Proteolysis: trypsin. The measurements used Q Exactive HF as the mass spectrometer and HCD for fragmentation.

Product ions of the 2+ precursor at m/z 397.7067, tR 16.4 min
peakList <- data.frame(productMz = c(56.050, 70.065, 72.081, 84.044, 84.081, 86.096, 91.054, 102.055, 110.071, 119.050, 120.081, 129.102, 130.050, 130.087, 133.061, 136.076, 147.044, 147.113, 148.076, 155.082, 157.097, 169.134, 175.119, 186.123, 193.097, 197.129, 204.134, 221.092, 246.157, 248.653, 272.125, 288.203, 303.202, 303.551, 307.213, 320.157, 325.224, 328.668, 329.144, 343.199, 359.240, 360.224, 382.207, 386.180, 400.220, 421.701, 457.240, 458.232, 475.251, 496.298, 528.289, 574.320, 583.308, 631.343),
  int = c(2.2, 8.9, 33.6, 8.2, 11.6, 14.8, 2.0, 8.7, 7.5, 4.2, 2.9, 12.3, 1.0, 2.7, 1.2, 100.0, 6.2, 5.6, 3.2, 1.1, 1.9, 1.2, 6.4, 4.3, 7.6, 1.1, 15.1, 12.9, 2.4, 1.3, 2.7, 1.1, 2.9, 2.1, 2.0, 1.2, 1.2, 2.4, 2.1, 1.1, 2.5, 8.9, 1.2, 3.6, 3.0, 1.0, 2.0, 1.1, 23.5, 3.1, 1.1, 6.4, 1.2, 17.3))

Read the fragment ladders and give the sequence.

Precursor: m/z 397.7067; charge: 2+; neutral mass: 793.399 Da.

y-ion series, C-terminus onward, starting at 19.018 (water plus a proton):
y1 147.113: +128.095 = K
y2 204.134: +57.021 = G
y3 303.202: +99.068 = V
y4 360.224: +57.022 = G
y5 475.251: +115.027 = maybe D
y6 574.320: +99.069 = V
y7 631.343: +57.023 = G
Last y ion to whole peptide (MH+): 163.06 = Y

b series, read from the N-terminus, starting from a proton (1.007):
b2 221.092: +220.085 = a gap that fits G + Y (order open)
b3 320.157: +99.065 = V

Putting the steps together: YGV{115.027}GVGK. This is not a full sequence.

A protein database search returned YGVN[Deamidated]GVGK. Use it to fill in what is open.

- N[Deamidated]: calculated 115.027, observed 115.027
Total: 793.397 Da calculated, 793.399 Da from the precursor.

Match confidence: firm, 99%
Ions assigned: 72.08: imm V; 84.08: imm K-NH3; 129.10: y1-H2O; 130.09: y1-NH3; 136.08: imm Y; 147.11: y1; 157.10: int(GV); 186.12: y2-H2O; 193.10: a2; 204.13: y2; 221.09: b2; 272.13: int(GVN[Deamidated]); 303.20: y3; 320.16: b3; 329.14: int(GVN[Deamidated]G); 343.20: y4-NH3; 360.22: y4; 475.25: y5; 574.32: y6; 631.34: y7